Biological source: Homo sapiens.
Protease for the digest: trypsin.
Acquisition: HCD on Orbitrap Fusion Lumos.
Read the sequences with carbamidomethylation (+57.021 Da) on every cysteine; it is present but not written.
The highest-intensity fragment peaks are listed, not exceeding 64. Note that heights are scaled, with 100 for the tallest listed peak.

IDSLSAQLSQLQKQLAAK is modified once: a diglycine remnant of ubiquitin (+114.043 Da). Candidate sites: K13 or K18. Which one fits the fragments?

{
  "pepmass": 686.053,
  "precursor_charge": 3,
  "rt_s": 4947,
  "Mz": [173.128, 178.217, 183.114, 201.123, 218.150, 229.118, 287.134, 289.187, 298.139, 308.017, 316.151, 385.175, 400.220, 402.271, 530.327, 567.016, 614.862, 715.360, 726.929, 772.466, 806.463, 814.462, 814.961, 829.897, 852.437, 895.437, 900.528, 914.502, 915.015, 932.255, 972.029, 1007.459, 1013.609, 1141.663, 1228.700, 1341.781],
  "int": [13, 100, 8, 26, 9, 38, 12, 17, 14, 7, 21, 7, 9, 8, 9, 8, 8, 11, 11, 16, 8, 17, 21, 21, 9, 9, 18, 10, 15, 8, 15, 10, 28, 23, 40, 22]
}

Checked against y2 at 218.150, y3 at 289.187 and y5 at 530.327: K13 fits, no fit for K18. IDSLSAQLSQLQK(gg)QLAAK, with K13 as the site.

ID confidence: 99%
Ions assigned:
a2 201.123
y2 218.150
b2 229.118
int SAQ 287.134
y3 289.187
b3-H2O 298.139
b3 316.151
int LSAQ 400.220
y4 402.271
y5 530.327
y10^2 614.862
b7 715.360
y6 772.466
y14^2 814.462
y14^2 iso1 814.961
y7 900.528
y17^2 972.029
y8 1013.609
y9 1141.663
y10 1228.700
y11 1341.781